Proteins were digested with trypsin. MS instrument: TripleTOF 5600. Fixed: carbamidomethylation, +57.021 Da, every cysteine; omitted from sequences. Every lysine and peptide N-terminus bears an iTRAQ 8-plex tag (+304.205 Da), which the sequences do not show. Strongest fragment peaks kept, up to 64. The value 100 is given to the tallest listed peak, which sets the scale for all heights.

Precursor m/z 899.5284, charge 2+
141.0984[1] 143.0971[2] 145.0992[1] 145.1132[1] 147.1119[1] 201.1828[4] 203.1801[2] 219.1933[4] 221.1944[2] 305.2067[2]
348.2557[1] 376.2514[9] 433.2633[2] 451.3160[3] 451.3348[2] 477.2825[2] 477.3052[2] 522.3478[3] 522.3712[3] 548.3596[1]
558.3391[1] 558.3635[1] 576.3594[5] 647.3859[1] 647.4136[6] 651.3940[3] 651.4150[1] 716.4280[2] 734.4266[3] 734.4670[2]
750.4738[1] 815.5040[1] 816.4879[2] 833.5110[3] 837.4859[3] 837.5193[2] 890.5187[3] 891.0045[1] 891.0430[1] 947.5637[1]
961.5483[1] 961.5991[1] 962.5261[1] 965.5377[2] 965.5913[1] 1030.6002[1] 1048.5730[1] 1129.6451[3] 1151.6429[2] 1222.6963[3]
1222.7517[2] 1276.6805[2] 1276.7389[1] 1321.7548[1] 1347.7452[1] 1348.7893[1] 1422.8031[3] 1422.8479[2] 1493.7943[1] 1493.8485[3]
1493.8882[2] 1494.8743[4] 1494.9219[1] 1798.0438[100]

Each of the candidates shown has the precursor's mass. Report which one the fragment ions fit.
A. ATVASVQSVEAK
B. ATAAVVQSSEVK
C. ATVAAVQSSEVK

Answer: A
Number of matched b and y ions: 19 for A, 6 for B and 10 for C.

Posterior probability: 0.99
Fragment ions: a1 at 348.2557 | b1 at 376.2514 | y1 at 451.3160 | b2 at 477.3052 | y2 at 522.3478 | a3 at 548.3596 | b3-H2O at 558.3635 | b3 at 576.3594 | b4 at 647.4136 | y3 at 651.3940 | b5-H2O at 716.4280 | b5 at 734.4266 | y4 at 750.4738 | b6-H2O at 815.5040 | b6 at 833.5110 | y5 at 837.4859 | parent-H2O++ at 890.5187 | parent-NH3++ at 891.0045 | y6-H2O at 947.5637 | b7 at 961.5483 | y6 at 965.5377 | b8-H2O at 1030.6002 | b8 at 1048.5730 | b9-H2O at 1129.6451 | y8 at 1151.6429 | y9 at 1222.6963 | b10 at 1276.6805 | y10 at 1321.7548 | b11 at 1347.7452 | y11 at 1422.8031 | parent at 1798.0438